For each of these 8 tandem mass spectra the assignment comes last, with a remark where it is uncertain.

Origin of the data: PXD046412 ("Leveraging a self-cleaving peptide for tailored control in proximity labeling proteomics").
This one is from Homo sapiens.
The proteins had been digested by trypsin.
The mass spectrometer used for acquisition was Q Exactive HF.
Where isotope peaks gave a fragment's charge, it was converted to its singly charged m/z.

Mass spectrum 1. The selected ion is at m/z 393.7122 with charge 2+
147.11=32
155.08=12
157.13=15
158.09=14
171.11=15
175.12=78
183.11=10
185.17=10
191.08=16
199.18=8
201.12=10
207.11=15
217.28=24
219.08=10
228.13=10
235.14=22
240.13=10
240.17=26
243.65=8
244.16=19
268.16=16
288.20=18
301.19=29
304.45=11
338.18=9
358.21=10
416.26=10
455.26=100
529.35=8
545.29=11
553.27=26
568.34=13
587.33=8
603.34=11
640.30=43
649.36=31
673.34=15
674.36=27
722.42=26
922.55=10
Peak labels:
mz,ion
147.11,y1+
155.08,b2-CH4SO+
191.08,a2+
219.08,b2+
228.13,y5++
244.16,y2+
268.16,b3-CH4SO+
301.19,y3+
358.21,y4+
455.26,y5+
568.34,y6+
Possible sequences:
  M(+15.99)AIPGGPK (confidence 99%)
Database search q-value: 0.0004; Species: Homo sapiens

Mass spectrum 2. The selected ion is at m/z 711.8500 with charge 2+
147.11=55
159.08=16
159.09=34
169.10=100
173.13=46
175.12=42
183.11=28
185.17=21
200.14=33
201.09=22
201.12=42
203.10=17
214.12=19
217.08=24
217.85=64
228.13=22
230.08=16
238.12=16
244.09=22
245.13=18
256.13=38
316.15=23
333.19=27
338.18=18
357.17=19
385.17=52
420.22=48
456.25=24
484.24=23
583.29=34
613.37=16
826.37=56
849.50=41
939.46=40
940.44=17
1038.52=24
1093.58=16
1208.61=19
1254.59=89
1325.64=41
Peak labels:
mz,ion
147.11,y1+
159.08,internal AS
159.09,immonium W
169.10,b2+
217.08,internal SE
228.13,a3+
238.12,b3-H2O+
244.09,internal NE
256.13,b3+
316.15,internal SEV
333.19,y2+
357.17,a4+
385.17,b4+
420.22,y3+
456.25,a5+
484.24,b5+
583.29,y4+
826.37,y6+
939.46,y7+
1038.52,y8+
1254.59,y10+
1325.64,y11+
Possible sequences:
  PASEVINEYSWK (confidence 99%)
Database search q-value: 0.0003; Species: Homo sapiens

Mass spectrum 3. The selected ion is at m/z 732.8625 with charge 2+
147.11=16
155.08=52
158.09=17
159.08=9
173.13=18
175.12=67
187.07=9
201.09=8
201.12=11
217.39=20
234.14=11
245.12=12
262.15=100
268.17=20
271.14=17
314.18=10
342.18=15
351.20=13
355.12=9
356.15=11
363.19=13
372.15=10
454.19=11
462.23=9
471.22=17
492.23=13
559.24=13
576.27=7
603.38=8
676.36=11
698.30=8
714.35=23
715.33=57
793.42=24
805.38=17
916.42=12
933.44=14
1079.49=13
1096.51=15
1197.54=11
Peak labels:
mz,ion
147.11,y1+
155.08,b2+
268.17,b3+
351.20,b4-H2O+
363.19,y3+
492.23,y4+
676.36,y6+
805.38,y7+
916.42,y8-NH3+
1079.49,y9-NH3+
1096.51,y9+
Possible sequences:
  PGLTYQEALESEK (confidence 99%)
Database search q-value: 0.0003; Species: Homo sapiens

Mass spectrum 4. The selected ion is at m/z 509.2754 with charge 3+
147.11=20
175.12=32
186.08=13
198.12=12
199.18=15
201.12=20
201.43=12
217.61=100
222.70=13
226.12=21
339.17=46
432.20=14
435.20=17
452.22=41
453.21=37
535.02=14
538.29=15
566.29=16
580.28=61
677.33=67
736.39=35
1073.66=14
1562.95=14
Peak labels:
mz,ion
175.12,y1+
198.12,internal PQ-CO
201.12,a2+
226.12,internal PQ
339.17,y5++
435.20,b4-H2O+
452.22,y3+
453.21,b4+
566.29,b5+
580.28,y4+
677.33,y5+
736.39,b7+
Possible sequences:
  DLSHILGIPQSW(+3.99)R (confidence 85%)
  anything else (confidence 15%)
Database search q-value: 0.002; Species: Homo sapiens

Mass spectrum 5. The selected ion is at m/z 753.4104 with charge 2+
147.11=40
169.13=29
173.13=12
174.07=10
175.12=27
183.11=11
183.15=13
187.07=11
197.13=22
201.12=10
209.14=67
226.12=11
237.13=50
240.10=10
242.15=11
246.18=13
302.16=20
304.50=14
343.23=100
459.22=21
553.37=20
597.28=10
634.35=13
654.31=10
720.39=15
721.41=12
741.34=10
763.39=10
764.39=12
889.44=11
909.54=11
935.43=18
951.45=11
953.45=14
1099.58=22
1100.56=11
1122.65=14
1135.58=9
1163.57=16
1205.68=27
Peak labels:
mz,ion
147.11,y1+
169.13,internal PV-CO
197.13,internal PV
209.14,a2+
237.13,b2+
246.18,y2+
343.23,y3+
553.37,y5+
597.28,b5+
654.31,b6+
721.41,precursor-CH4SO++
909.54,y9+
935.43,b9-H2O+
953.45,b9+
1122.65,y11+
1163.57,b11+
Possible sequences:
  HVM(+15.99)VNGPTTPIPVK (confidence 99%)
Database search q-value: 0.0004; Species: Homo sapiens

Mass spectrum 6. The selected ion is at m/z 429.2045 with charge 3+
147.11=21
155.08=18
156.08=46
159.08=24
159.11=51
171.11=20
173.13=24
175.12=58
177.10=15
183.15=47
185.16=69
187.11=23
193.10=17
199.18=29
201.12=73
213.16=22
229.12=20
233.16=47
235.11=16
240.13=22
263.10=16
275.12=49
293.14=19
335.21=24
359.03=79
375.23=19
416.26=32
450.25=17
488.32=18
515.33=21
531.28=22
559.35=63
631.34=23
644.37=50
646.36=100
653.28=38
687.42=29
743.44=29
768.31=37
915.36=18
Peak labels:
mz,ion
156.08,y1+
159.08,b2+
240.13,b3-H2O+
275.12,y2-H2O+
293.14,y2+
653.28,y5+
768.31,y6+
915.36,y7+
Possible sequences:
  ASVLFDTMQHH (confidence 90%)
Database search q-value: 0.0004; Species: Homo sapiens

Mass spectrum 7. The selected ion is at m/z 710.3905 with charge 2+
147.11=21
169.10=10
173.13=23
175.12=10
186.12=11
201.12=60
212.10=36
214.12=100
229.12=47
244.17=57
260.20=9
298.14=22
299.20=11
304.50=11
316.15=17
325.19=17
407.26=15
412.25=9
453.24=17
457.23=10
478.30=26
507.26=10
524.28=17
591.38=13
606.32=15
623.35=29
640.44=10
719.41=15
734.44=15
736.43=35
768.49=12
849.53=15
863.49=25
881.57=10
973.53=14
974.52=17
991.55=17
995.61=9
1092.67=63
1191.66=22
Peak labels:
mz,ion
147.11,y1+
201.12,a2+
229.12,b2+
260.20,y2+
298.14,b3-H2O+
316.15,b3+
407.26,y3+
457.23,internal EE(+14.02)IA
478.30,y4+
591.38,y5+
734.44,y6+
863.49,y7+
973.53,y8-H2O+
974.52,y8-NH3+
991.55,y8+
1191.66,y10+
Possible sequences:
  VESLQEE(+14.02)IAFLK (confidence 85%)
  anything else (confidence 15%)
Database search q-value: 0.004; Species: Homo sapiens

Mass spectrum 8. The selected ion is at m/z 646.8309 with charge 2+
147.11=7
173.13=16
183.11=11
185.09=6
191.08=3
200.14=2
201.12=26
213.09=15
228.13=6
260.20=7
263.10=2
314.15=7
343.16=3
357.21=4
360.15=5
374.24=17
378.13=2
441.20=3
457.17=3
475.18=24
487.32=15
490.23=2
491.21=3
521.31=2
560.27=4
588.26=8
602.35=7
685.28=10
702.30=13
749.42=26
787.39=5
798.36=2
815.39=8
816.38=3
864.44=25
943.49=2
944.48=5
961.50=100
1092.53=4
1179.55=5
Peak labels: none made
Possible sequences: no peptide assigned